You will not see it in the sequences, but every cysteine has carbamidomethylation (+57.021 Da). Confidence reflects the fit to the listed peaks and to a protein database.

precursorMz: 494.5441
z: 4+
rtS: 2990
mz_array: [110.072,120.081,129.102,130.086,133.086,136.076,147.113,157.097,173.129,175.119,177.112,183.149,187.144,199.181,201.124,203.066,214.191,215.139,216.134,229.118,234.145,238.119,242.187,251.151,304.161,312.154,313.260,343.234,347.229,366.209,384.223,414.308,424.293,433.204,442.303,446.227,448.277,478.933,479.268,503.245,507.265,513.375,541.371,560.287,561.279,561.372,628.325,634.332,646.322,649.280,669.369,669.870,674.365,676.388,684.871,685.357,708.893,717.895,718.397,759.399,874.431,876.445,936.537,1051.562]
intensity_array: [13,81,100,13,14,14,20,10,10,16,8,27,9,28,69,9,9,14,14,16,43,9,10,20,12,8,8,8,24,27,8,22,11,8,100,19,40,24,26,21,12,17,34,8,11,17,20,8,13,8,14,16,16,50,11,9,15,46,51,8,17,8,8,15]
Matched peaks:
- 147.113: y1+ +K
- 234.145: y2+ +S
- 347.229: y3+ +L
- 448.277: y4+ +T
- 676.388: y6+ +DL
- 936.537: y8+ +FI
- 1051.562: y9+ +D
- 669.369: y12++ +SAK
- 717.895: y13++ +P
- 478.933: y13+++
- 242.187: b2+ +KI
- 343.234: b3+ +T
- 442.303: b4+ +V
- 541.371: b5+ +V
- 129.102: y1-H2O+
- 130.086: y1-NH3+
- 216.134: y2-H2O+
- 708.893: y13-H2O++
- 424.293: b4-H2O+
- 214.191: a2+
- 414.308: a4+
- 513.375: a5+
- 173.129: internal TV-CO
- 187.144: internal IT-CO
- 201.124: internal TV
- 215.139: internal IT
- 229.118: internal ID
- 384.223: internal PSAK
- 646.322: internal PSAKDF
- 120.081: F immonium
- 479.268: y13+++ isotope
- 669.870: y12++ isotope
- 718.397: y13++ isotope
Best candidate: KITVVPSAKDFIDLTLSK (99%)
PTMs: none
Chemical formula: C91H155N21O27
Monoisotopic mass: 1974.1401 Da
Bonds covered: 12 of 17
Source protein: GTP-binding protein 4 (GTPBP4, Q9BZE4)
Location: 8-25
Organism: Homo sapiens
Observed mass: 1974.147 Da

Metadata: The sample was taken from Homo sapiens. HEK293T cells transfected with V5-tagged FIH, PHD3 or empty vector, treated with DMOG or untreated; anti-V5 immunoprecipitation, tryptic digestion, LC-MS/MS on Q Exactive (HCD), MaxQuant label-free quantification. Proteolysis: trypsin. Fragmentation method: HCD.